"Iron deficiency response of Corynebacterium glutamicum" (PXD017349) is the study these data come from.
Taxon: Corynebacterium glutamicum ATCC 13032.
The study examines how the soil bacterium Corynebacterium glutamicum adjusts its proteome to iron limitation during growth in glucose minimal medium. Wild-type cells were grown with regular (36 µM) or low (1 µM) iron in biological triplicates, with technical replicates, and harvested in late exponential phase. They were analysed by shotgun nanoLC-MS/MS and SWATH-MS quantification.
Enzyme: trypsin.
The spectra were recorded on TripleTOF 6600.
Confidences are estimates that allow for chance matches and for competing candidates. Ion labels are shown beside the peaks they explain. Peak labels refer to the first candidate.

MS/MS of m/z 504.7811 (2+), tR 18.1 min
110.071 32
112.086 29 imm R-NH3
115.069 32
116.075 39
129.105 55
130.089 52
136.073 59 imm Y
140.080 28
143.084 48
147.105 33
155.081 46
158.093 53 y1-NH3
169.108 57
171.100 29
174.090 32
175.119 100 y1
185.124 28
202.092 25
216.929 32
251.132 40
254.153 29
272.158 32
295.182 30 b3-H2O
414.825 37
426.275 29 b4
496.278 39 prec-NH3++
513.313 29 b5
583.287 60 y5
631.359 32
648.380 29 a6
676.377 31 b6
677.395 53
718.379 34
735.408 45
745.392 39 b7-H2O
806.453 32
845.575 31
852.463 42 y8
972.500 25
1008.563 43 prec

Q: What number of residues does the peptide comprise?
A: Number of residues: 9.

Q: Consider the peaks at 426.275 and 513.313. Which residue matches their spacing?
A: The residue mass of serine (S) is 87.032, which matches the gap of 87.038.

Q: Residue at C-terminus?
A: Arginine [R].

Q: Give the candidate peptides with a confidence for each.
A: RGVISYSAR - confident

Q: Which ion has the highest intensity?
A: The ion y1 gives the peak at m/z 175.119; it corresponds to the last residue (R), charge 1+.

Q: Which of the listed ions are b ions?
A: b4, b5 and b6.

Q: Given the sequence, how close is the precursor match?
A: The calculated m/z comes out at 504.7829, for an error of -3.5 ppm.

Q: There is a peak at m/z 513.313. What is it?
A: m/z 513.313: b5, the first 5 residues (RGVIS), charge 1+.